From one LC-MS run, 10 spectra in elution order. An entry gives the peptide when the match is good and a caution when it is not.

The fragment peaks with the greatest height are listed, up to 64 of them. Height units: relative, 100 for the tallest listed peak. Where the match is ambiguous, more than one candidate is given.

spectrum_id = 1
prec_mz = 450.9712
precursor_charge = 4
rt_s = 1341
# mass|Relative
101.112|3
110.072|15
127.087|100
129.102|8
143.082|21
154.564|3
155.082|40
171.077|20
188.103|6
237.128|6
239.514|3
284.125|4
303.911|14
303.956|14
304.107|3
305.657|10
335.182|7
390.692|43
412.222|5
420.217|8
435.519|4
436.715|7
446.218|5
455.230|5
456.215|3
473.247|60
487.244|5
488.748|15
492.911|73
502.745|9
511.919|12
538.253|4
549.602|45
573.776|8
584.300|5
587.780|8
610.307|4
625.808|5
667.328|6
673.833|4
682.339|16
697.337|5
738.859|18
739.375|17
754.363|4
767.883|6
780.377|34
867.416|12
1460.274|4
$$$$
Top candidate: GPP[+15.9949]GP[+15.9949]P[+15.9949]GKDGLP[+15.9949]GHP[+15.9949]GQR
Confidence in the match: uncertain, 40%
Not ruled out: GP[+15.9949]P[+15.9949]GPP[+15.9949]GKDGLP[+15.9949]GHP[+15.9949]GQR (outside chance, 30%)
Labelled peaks, assuming the first:
- immonium H, 110.072
- a2, 127.087
- P[+15.9949]G-CO internal, 143.082
- b2, 155.082
- P[+15.9949]G internal, 171.077
- y4++, 237.128
- P[+15.9949]GP[+15.9949] internal, 284.125
- y5++, 305.657
- y7++, 390.692
- P[+15.9949]P[+15.9949]GK internal, 412.222
- y17++++, 436.715
- y13+++, 455.230
- y4, 473.247
- y14+++, 492.911
- y15+++, 511.919
- y16+++, 549.602
- y5, 610.307
- y6, 667.328
- y13-NH3++, 673.833
- y13++, 682.339
- y14++, 738.859
- y7, 780.377

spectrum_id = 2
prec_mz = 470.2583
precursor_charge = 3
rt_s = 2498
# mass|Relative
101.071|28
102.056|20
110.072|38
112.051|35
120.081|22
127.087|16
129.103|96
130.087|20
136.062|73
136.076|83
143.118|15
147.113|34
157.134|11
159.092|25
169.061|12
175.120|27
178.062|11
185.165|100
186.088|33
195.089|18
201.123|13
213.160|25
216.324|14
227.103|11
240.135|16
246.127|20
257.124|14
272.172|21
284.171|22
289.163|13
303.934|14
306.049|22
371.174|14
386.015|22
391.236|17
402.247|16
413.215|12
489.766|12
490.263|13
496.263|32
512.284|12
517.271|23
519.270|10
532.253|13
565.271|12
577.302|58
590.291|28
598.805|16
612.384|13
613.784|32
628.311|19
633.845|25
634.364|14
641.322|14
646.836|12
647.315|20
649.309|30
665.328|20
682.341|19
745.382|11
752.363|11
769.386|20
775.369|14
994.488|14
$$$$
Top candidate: [+43.0058]-VLGQAKQEVEHK
Confidence in the match: probable, 85%
Labelled peaks:
- immonium Q, 101.071
- immonium E, 102.056
- immonium H, 110.072
- y1-H2O, 129.103
- y1-NH3, 130.087
- y1, 147.113
- y2, 284.171
- y3, 413.215
- b9-NH3++, 490.263
- b5, 512.284
- y10++, 577.302
- y11++, 633.845
- y5, 641.322
- y6-NH3, 752.363
- y6, 769.386

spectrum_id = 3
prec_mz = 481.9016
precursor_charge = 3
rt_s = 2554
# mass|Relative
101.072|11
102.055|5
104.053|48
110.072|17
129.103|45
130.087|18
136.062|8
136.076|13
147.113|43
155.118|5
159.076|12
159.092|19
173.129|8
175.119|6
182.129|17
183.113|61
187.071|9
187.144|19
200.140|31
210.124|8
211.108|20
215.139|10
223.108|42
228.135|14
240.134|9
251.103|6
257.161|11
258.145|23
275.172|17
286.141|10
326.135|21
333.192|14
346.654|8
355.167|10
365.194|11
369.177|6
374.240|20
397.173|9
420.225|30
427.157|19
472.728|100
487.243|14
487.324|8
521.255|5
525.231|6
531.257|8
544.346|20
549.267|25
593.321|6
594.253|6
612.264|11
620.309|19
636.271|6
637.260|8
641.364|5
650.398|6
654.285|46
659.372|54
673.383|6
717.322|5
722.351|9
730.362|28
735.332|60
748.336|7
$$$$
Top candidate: NLHSSDMN[+0.9840]GLVQK
Confidence in the match: secure, 99%
Labelled peaks:
- immonium Q, 101.072
- immonium M, 104.053
- immonium H, 110.072
- y1-H2O, 129.103
- y1-NH3, 130.087
- y1, 147.113
- a2, 200.140
- b2-H2O, 210.124
- b2-NH3, 211.108
- b2, 228.135
- y2-H2O, 257.161
- y2-NH3, 258.145
- y2, 275.172
- N[+0.9840]GL internal, 286.141
- b3, 365.194
- y3, 374.240
- HSSD internal, 427.157
- y4, 487.324
- y5, 544.346
- b6-H2O, 636.271
- b6-NH3, 637.260
- b6, 654.285
- y6, 659.372
- precursor++, 722.351

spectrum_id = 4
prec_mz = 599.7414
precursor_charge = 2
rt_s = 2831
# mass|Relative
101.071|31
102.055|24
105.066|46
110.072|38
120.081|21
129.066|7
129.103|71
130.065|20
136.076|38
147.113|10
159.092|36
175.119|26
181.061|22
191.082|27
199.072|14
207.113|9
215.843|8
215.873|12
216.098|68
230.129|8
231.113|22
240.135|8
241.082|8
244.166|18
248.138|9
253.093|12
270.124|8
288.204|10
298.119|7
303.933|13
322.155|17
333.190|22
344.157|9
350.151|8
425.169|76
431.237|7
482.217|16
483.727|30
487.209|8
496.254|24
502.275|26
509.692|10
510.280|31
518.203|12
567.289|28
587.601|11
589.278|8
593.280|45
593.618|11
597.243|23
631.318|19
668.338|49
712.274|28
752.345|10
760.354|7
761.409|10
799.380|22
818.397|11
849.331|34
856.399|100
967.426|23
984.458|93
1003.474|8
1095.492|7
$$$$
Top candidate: YWHDN[+0.9840]C[+57.0215]FR
Confidence in the match: secure, 99%
Labelled peaks:
- immonium H, 110.072
- immonium F, 120.081
- immonium Y, 136.076
- immonium W, 159.092
- y1, 175.119
- a2, 322.155
- b2, 350.151
- y6++, 425.169
- y3, 482.217
- b3, 487.209
- y7-NH3++, 509.692
- y4, 597.243
- y5, 712.274
- y6, 849.331

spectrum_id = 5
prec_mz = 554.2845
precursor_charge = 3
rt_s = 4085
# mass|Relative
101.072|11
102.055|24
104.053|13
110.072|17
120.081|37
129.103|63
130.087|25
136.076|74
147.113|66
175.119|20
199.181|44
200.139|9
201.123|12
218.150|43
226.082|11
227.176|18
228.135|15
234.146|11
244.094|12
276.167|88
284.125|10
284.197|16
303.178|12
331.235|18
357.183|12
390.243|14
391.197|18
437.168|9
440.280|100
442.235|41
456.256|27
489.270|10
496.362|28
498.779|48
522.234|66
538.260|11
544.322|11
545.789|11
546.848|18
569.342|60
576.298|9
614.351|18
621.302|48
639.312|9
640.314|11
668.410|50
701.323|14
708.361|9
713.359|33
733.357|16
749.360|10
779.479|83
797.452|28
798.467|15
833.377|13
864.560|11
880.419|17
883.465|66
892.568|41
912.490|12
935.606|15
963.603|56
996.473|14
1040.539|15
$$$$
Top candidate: IRADIVEN[+0.9840]QVMDTR
Confidence in the match: secure, 98%
Labelled peaks:
- immonium Q, 101.072
- immonium E, 102.055
- immonium M, 104.053
- y1, 175.119
- y2, 276.167
- y3, 391.197
- b4, 456.256
- y4, 522.234
- b5, 569.342
- y5, 621.302
- b6, 668.410
- y6, 749.360
- b7, 797.452
- b9, 1040.539

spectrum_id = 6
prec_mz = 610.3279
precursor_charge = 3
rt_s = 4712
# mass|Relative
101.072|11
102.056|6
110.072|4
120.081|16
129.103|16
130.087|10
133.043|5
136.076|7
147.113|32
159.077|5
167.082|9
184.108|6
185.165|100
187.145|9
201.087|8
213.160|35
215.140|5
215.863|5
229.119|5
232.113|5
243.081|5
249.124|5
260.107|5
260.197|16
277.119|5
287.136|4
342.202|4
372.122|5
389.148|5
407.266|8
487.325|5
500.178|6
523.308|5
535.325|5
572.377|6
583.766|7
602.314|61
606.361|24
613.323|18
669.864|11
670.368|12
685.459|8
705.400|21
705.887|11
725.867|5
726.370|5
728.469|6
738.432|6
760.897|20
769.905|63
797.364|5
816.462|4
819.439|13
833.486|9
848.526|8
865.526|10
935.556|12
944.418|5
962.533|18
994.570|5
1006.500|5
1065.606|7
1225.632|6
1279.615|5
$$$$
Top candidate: M[+15.9949]GSWKTGQSYLAAGLLK picked at isotope +2
Confidence in the match: favoured, 70%
Not ruled out: MGSW[+15.9949]KTGQSYLAAGLLK picked at isotope +2 (outside chance, 20%)
Labelled peaks, assuming the first:
- immonium Q, 101.072
- y1-H2O, 129.103
- y1-NH3, 130.087
- immonium Y, 136.076
- y1, 147.113
- y3++, 187.145
- y2, 260.197
- y10-H2O++, 523.308
- y6, 572.377
- y7, 685.459
- y8, 848.526
- y9, 935.556

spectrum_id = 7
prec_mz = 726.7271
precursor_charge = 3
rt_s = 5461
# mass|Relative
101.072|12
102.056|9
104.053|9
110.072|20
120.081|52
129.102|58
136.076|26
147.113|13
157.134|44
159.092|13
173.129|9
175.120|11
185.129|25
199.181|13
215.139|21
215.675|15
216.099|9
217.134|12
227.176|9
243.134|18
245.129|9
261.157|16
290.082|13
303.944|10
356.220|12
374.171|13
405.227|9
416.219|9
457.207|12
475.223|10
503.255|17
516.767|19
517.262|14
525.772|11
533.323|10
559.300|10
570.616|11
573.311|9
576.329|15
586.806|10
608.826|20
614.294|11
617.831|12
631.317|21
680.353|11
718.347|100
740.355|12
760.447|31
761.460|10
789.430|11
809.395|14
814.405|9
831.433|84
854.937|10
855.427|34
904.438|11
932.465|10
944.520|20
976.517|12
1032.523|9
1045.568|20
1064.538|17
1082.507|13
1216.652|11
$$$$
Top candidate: ALPGHLK[+43.0058]PFETLLSQNQGGK
Confidence in the match: favoured, 80%
Labelled peaks:
- immonium Q, 101.072
- immonium E, 102.056
- immonium H, 110.072
- immonium F, 120.081
- y1-H2O, 129.102
- y1, 147.113
- a2, 157.134
- b2, 185.129
- LL-CO internal, 199.181
- TL internal, 215.139
- SQ internal, 216.099
- PF-CO internal, 217.134
- LL internal, 227.176
- PF internal, 245.129
- y3, 261.157
- PFE internal, 374.171
- LPGH internal, 405.227
- y8++, 416.219
- PFET internal, 475.223
- y5, 503.255
- PGHLK[+43.0058] internal, 576.329
- b11-H2O++, 608.826
- y6-NH3, 614.294
- b11++, 617.831
- y6, 631.317
- y7, 718.347
- b7, 760.447
- y8-NH3, 814.405
- y8, 831.433
- y9, 944.520
- y10, 1045.568
- b11-H2O, 1216.652

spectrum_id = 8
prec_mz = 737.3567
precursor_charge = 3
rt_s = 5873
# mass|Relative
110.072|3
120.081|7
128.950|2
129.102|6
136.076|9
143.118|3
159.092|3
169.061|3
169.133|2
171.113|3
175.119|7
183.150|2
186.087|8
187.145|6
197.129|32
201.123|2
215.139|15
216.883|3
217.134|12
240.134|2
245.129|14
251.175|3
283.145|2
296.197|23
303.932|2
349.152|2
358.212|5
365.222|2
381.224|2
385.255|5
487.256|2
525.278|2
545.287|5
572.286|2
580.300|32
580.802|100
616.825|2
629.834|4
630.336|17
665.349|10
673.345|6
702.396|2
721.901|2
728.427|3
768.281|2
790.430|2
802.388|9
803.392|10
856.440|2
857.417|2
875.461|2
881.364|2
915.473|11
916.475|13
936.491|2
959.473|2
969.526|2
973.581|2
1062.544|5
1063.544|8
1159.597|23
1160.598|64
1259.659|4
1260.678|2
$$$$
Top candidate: C[+39.9949]LC[+57.0215]VDHLPPGFSDVDALRR
Confidence in the match: outside chance, 35%
Labelled peaks:
- immonium H, 110.072
- immonium F, 120.081
- y1, 175.119
- y6++, 365.222
- y11++, 616.825
- y12++, 665.349
- y13++, 721.901
- b6, 768.281
- y14++, 790.430
- b7, 881.364

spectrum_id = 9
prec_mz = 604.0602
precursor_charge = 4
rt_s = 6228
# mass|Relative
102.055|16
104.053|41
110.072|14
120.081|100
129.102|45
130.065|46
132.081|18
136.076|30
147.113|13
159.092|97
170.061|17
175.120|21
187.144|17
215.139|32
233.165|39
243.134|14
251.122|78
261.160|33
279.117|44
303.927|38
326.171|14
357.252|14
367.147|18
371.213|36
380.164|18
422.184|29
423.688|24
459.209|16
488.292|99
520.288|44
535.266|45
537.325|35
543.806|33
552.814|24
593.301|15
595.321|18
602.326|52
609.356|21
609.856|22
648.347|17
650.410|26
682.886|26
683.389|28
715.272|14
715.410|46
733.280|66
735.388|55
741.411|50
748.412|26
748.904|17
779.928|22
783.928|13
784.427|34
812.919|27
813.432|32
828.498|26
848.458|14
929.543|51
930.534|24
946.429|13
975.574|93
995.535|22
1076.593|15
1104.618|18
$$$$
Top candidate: C[+57.0215]TSSPAEIAMFLEPLDLPHKR picked at isotope +1
Confidence in the match: secure, 99%
Labelled peaks:
- immonium E, 102.055
- immonium M, 104.053
- immonium H, 110.072
- immonium F, 120.081
- y1, 175.120
- PLD internal, 326.171
- y8++, 488.292
- y4, 537.325
- y9-H2O++, 543.806
- y9++, 552.814
- y10++, 609.356
- y10++ isotope, 609.856
- y5, 650.410
- y11++, 682.886
- y11++ isotope, 683.389
- b7-H2O, 715.272
- b7, 733.280
- y12++, 748.412
- y13++, 783.928
- y13++ isotope, 784.427
- y8, 975.574
- y9, 1104.618

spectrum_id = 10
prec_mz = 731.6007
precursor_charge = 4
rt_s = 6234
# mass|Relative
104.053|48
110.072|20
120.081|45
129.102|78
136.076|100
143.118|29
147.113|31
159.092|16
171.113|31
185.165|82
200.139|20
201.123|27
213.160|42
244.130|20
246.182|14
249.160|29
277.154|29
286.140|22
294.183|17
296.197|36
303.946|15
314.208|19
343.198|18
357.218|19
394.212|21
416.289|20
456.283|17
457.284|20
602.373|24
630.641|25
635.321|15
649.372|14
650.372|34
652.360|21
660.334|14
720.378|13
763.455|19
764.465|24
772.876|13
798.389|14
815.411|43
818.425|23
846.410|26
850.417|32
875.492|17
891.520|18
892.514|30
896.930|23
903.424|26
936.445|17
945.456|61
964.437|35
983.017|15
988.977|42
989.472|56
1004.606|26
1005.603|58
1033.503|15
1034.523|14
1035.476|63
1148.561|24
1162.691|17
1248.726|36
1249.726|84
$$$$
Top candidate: FKVYNYMSPTFC[+57.0215]DHC[+57.0215]GSLLWGLVK picked at isotope +1
Confidence in the match: probable, 90%
Labelled peaks:
- immonium M, 104.053
- immonium H, 110.072
- immonium F, 120.081
- y1-H2O, 129.102
- immonium Y, 136.076
- y1, 147.113
- immonium W, 159.092
- y2, 246.182
- SPT internal, 286.140
- SLL-H2O internal, 296.197
- SLL internal, 314.208
- y4, 416.289
- y5, 602.373
- y16+++, 630.641
- b5-NH3, 635.321
- y13++, 772.876
- b6-NH3, 798.389
- b6, 815.411
- y14++, 846.410
- y15++, 896.930
- y16-H2O++, 936.445
- y16++, 945.456
- y17++, 988.977
- y17++ isotope, 989.472

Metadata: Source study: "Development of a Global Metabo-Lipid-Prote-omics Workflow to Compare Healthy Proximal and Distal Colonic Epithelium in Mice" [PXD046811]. The sample material stems from Mus musculus. Conditions of this sample: genotype: wild type; health: healthy. Proteolytic enzyme: trypsin. Instrument: Q Exactive HF-X (fragmentation by HCD).